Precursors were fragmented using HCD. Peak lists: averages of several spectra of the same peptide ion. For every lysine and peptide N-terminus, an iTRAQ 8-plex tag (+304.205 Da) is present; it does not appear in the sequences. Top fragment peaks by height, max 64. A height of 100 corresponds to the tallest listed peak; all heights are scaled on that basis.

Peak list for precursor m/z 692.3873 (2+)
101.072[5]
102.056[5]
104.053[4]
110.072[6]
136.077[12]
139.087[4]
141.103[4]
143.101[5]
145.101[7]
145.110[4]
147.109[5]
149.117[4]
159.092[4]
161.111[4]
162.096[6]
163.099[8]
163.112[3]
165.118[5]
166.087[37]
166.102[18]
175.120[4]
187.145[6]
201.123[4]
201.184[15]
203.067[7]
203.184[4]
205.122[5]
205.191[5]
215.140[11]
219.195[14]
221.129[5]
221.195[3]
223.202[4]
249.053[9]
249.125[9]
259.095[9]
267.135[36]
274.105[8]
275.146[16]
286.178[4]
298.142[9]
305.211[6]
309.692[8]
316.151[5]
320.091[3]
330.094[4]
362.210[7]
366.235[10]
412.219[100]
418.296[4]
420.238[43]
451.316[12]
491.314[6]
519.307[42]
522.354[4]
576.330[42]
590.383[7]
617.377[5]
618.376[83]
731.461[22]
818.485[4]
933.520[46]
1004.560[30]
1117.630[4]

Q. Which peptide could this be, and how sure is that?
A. DVVISDALTF (confidence 0.99)

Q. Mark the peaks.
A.
| m/z | ion |
|---|---|
| 166.087 | y1 |
| 267.135 | y2 |
| 420.238 | b1 |
| 519.307 | b2 |
| 618.376 | b3 |
| 731.461 | b4 |
| 818.485 | b5 |
| 933.520 | b6 |
| 1004.560 | b7 |
| 1117.630 | b8 |
| 249.125 | y2-H2O |
| 362.210 | y3-H2O |
| 491.314 | a2 |
| 590.383 | a3 |
| 187.145 | LT-CO internal |
| 201.123 | IS internal |
| 203.067 | SD internal |
| 215.140 | LT internal |
| 274.105 | SDA internal |
| 286.178 | ALT internal |
| 298.142 | ISD-H2O internal |
| 316.151 | ISD internal |
| 305.211 | tag ion |

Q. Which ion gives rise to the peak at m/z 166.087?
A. m/z 166.087: y1, the last residue (F), charge 1+.

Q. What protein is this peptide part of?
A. Peptide chain release factor RF3 (prfC, P0A7I4), residues 339 to 348.